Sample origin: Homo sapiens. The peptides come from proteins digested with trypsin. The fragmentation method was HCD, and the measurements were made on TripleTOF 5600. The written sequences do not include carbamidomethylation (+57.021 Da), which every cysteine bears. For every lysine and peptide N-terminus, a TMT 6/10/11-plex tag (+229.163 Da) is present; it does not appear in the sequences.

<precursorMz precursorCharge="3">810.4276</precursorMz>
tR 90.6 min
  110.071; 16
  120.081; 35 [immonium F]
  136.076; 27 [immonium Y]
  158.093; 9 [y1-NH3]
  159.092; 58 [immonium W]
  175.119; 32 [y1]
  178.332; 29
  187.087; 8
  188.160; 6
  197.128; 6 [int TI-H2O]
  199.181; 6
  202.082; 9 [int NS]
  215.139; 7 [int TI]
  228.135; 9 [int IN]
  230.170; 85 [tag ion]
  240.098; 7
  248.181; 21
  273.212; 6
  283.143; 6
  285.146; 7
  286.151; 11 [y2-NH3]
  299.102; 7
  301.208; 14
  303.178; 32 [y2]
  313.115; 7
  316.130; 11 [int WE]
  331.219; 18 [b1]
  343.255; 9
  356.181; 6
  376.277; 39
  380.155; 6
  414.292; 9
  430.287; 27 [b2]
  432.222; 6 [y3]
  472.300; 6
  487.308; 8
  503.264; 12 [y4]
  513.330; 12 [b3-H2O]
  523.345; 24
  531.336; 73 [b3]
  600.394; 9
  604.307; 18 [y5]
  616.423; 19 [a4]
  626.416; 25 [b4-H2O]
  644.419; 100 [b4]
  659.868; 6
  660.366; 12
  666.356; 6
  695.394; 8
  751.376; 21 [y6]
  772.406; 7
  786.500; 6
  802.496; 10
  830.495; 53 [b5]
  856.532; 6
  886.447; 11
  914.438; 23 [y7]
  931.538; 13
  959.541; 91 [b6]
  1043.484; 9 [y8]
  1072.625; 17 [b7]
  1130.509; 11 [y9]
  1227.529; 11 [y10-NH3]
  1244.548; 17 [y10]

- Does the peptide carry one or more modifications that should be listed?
  No.

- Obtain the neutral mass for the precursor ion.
  2428.261 Da = 3 × (m/z − 1.00728).

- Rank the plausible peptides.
  * TVTIWEIINSEYFTAEQR - 0.99

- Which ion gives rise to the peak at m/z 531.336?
  m/z 531.336 is identified as b3, representing the first 3 residues (TVT), charge 1+.

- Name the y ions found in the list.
  y1, y2, y3, y4, y5, y6, y7, y8, y9 and y10.

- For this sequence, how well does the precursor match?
  From the calculated m/z, 810.4232, an error of +5.4 ppm follows.

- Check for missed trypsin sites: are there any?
  Zero missed sites.